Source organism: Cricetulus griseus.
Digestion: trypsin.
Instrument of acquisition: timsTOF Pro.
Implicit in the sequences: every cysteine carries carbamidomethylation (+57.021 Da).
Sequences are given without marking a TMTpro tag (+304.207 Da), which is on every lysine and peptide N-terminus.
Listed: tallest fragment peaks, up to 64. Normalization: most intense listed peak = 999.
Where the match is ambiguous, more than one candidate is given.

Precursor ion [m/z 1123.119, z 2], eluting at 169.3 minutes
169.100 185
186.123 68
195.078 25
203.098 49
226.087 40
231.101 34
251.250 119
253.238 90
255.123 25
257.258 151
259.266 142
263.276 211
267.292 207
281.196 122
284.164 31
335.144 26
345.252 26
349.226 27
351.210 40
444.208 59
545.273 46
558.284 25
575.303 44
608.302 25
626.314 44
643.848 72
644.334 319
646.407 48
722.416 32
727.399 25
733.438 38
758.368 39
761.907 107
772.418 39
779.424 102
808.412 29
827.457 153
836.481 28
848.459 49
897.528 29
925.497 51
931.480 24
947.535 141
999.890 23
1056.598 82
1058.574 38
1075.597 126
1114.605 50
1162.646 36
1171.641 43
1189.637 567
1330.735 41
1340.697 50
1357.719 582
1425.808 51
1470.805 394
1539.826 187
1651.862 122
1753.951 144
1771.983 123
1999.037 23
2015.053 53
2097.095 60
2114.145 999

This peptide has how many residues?
Length: 18 residues.

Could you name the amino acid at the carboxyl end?
Leucine or isoleucine, symbol L/I.

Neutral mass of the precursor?
Result 2244.223 Da; calc: (m/z − 1.00728) × 2.

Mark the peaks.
{"444.208": "TENV internal", "558.284": "y5-NH3", "575.303": "y5", "646.407": "b3", "733.438": "b4", "848.459": "b5", "947.535": "b6", "1056.598": "y10", "1058.574": "b7-NH3", "1075.597": "b7", "1114.605": "precursor-NH3^2", "1171.641": "b8-H2O", "1189.637": "b8", "1340.697": "b10-NH3", "1357.719": "b10", "1470.805": "b11", "1539.826": "b12-H2O", "1753.951": "b14-H2O", "1771.983": "b14", "2015.053": "b16", "2097.095": "b17-NH3", "2114.145": "b17"}

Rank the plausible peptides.
VELSDVQNPAISITENVL (0.99)

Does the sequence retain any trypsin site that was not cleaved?
Count: 0.

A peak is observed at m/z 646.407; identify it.
The peak at m/z 646.407 is b3: the first 3 residues (VEL), charge 1+.

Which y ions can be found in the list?
y5 and y10.

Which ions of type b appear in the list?
b3, b4, b5, b6, b7, b8, b10, b11, b14, b16 and b17.